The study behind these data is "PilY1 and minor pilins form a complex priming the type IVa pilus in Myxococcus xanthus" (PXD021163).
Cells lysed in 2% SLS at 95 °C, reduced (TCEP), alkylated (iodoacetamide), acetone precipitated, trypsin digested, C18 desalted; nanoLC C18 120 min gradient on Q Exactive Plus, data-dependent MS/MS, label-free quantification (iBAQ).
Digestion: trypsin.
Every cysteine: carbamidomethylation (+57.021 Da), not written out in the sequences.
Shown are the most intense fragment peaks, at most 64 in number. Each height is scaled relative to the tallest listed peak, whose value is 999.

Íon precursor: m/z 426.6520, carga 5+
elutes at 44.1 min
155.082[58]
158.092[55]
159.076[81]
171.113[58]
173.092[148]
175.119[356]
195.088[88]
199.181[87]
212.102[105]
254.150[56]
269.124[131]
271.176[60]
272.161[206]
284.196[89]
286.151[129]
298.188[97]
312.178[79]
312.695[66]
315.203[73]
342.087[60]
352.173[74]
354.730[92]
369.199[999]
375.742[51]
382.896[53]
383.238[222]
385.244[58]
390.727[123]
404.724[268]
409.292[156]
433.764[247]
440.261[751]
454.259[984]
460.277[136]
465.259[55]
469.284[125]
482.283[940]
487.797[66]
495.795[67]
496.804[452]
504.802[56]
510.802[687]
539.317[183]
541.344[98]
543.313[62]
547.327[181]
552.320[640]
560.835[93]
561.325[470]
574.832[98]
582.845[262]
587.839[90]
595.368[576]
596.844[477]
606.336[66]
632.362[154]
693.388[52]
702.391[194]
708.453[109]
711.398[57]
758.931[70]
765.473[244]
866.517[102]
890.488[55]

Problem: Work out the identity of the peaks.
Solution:
175.119: y1
312.178: y2
369.199: y3
482.283: y4
595.368: y5
298.188: y5^2+
708.453: y6
354.730: y6^2+
765.473: y7
383.238: y7^2+
866.517: y8
433.764: y8^2+
469.284: y9^2+
504.802: y10^2+
286.151: b2
404.724: b7^2+
454.259: b8^2+
510.802: b9^2+
561.325: b10^2+
596.844: b11^2+
632.362: b12^2+
711.398: b14^2+
158.092: y1-17
352.173: y3-17
465.259: y4-17
460.277: y9-18^2+
495.795: y10-18^2+
269.124: b2-17
890.488: b8-17
552.320: b10-18^2+
587.839: b11-18^2+
702.391: b14-18^2+
758.931: b15-18^2+
155.082: internal TA-18
159.076: internal TG
171.113: internal AV
173.092: internal TA
195.088: internal GH
254.150: internal TGL-18
272.161: internal TGL
284.196: internal AVL
385.244: internal AVLT

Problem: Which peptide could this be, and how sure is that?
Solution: ERPTRPAVLTAATGLLLGHR, probability 0.99